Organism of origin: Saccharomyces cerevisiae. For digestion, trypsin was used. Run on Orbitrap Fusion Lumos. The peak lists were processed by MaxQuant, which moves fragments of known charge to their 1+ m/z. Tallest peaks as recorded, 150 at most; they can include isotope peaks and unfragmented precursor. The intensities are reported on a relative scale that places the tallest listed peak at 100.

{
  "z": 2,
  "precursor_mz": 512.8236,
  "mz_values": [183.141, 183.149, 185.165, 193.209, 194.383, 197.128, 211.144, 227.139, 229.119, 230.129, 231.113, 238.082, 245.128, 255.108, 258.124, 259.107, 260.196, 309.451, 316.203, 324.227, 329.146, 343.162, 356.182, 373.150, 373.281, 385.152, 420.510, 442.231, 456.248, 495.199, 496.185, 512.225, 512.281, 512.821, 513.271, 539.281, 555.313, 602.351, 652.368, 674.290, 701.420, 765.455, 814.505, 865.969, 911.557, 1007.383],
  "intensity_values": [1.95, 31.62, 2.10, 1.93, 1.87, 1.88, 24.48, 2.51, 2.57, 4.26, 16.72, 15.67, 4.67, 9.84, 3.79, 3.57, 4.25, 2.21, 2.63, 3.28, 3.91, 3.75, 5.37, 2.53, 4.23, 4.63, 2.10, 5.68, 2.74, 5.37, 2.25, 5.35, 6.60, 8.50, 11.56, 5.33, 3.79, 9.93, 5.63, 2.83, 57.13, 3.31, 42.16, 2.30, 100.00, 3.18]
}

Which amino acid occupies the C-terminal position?
Lysine [K].

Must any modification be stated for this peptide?
No reportable modification.

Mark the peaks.
260.196	y2
373.281	y3
602.351	y5
701.420	y6
814.505	y7
911.557	y8
211.144	b2
324.227	b3
652.368	b6
765.455	b7
183.149	a2
512.821	precursor++
229.119	int. DL
329.146	int. VND
343.162	int. NDL
442.231	int. IVND
456.248	int. NDLL
539.281	int. PIVND

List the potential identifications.
1. LPIVNDLLK (99%)

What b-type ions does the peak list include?
b2, b3, b6 and b7.

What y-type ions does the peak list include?
y2, y3, y5, y6, y7 and y8.

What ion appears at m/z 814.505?
The identity of the m/z 814.505 peak is y7: the last 7 residues (IVNDLLK), charge 1+.

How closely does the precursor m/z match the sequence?
Compared with the calculated m/z (512.8237), the error amounts to -0.2 ppm.